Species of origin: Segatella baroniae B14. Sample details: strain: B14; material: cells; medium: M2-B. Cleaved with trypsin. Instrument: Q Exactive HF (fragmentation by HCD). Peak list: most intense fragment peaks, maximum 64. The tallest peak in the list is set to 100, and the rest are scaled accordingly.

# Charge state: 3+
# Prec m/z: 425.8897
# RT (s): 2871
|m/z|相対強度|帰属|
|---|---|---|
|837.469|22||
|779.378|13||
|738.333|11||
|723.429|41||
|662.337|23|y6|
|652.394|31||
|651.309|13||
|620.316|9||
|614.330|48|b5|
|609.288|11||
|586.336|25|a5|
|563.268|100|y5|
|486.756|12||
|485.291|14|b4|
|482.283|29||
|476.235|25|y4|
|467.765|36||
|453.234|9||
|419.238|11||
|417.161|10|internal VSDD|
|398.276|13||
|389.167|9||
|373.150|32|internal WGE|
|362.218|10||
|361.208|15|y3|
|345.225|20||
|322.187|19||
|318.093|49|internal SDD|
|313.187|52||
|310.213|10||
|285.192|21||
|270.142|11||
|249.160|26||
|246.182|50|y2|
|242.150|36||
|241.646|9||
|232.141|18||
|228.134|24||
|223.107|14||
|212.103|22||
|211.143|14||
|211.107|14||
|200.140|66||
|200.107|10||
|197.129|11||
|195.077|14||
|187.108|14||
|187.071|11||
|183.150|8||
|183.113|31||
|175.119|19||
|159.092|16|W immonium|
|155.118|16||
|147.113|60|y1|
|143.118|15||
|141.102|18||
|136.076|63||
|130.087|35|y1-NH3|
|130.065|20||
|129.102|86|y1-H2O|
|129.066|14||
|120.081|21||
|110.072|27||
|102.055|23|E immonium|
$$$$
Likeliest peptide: KIWGEVSDDVK
Posterior probability: 0.99
Molecular formula: C57H90N14O19 | Theoretical neutral mass: 1274.6507 Da | Precursor mass error: -2.7 ppm | Intensity explained: 39% | Protein: Uncharacterized protein (PBR_2024, D8DWJ1) | Order not fixed by the main ion series: K1-G4